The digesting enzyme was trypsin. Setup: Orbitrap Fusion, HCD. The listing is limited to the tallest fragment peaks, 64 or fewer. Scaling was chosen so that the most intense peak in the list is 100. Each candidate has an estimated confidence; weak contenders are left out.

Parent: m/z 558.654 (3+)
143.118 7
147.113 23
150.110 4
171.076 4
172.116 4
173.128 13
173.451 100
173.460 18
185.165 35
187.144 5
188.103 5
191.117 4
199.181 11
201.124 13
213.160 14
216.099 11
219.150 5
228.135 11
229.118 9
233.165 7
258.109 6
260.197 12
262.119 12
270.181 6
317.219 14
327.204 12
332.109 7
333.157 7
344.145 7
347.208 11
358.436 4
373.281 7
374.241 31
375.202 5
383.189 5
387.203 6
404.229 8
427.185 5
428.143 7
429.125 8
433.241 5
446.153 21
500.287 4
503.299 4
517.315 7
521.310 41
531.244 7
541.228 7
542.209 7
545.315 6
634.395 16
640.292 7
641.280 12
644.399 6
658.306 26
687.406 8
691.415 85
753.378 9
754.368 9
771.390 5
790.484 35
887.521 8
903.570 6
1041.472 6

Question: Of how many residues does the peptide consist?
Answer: Residue count: 16.

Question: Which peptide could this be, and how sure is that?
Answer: VINTDDILVGIFGGLK 99%

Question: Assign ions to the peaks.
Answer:
y1 147.113
a2 185.165
NT-CO internal 188.103
DI-CO internal 201.124
b2 213.160
NT internal 216.099
IN internal 228.135
DI internal 229.118
y2 260.197
FGG internal 262.119
LVG internal 270.181
y3 317.219
b3 327.204
TDD internal 332.109
DDI internal 344.145
y4 374.241
GIFG internal 375.202
NTDD internal 446.153
y5 521.310
y6 634.395
b6-H2O 640.292
b6-NH3 641.280
b6 658.306
y7 691.415
b7-H2O 753.378
b7-NH3 754.368
b7 771.390
y8 790.484
y9 903.570

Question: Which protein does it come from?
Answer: DUF5105 domain-containing protein (HMPREF0397_0337, D5RAV2), residues 147 to 162.

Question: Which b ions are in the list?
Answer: b2, b3, b6 and b7.